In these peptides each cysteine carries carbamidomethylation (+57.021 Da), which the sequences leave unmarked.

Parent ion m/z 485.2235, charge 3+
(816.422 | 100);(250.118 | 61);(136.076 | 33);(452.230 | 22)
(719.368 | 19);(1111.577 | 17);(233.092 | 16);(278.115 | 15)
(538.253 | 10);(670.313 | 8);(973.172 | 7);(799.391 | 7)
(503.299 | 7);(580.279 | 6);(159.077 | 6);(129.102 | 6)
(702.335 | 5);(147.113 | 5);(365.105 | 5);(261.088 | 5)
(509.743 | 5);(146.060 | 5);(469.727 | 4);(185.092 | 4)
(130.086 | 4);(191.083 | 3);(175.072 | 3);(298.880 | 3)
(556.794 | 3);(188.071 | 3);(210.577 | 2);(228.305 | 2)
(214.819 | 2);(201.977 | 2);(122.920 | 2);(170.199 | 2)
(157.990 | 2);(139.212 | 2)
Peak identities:
- 147.113: y1 +K
- 503.299: y4 +NNK
- 719.368: y6 +SE
- 816.422: y7 +P
- 452.230: y8^2+ +S
- 509.743: y9^2+ +N(deam)
- 538.253: y10^2+ +G
- 670.313: y12^2+ +YT
- 278.115: b2 +NY
- 129.102: y1-H2O
- 130.086: y1-NH3
- 702.335: y6-NH3
- 799.391: y7-NH3
- 261.088: b2-NH3
- 250.118: a2
- 159.077: internal-TG
- 185.092: internal-SP
- 136.076: immonium Y
Call: NYTGN(deam)SPSENNKK (confidence 0.99)
Modified residues: deamidation on N5 | Chemical formula: C59H92N18O25 | Precursor error: +0.4 ppm | Intensity explained: 78% | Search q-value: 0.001 | From protein: Merozoite surface protein 1 (MSP1, Q8I0U8) | Protein's organism: Plasmodium falciparum

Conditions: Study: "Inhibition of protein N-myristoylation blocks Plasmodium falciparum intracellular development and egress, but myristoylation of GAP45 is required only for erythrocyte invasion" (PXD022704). Material from Plasmodium falciparum 3D7 was analysed. Sample details: strain: 3D7; material: schizont-stage parasites (saponin-lysed infected erythrocytes); treatment: vehicle (DMSO); time: 11 hours labelling, 34 to 45 hours post-invasion; medium: RPMI 1640 with Albumax II; extract: YnMyr-labelled proteins, neutravidin enriched. Protease: trypsin. The instrument was Q Exactive.